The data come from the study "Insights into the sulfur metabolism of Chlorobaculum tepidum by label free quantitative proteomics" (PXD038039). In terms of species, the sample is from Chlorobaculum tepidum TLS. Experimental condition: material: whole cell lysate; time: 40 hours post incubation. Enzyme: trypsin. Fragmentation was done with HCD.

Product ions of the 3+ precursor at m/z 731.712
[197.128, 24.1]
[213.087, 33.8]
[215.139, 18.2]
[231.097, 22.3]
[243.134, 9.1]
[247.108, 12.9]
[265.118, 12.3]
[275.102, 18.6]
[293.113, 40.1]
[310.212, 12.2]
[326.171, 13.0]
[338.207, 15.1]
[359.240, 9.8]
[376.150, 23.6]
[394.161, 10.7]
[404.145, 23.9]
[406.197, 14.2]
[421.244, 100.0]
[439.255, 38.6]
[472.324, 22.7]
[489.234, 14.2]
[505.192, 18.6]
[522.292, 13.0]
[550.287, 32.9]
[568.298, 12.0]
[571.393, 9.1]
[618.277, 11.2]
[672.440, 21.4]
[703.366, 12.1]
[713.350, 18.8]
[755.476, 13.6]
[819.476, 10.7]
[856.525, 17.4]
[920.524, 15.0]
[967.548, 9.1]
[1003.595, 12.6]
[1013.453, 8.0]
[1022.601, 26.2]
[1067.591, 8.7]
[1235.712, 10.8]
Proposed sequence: LGAENPADTSGLFTM[Oxidation]TVLALR (probable, 90%)
PTMs: oxidation on M15 | Share of listed intensity explained: 19% | Bond coverage: 8 of 20 | Protein: Glycogen phosphorylase family protein (CT1596, Q8KC30) | Organism: Chlorobaculum tepidum
Matched peaks: {"y3 +ALR": 359.240, "y4 +L": 472.324, "y5 +V": 571.393, "y6 +T": 672.440, "y7 +M[Oxidation]": 819.476, "y8 +T": 920.524, "y9 +F": 1067.591, "b11": 1013.453, "y7-CH4SO": 755.476, "y8-CH4SO": 856.525, "y9-CH4SO": 1003.595}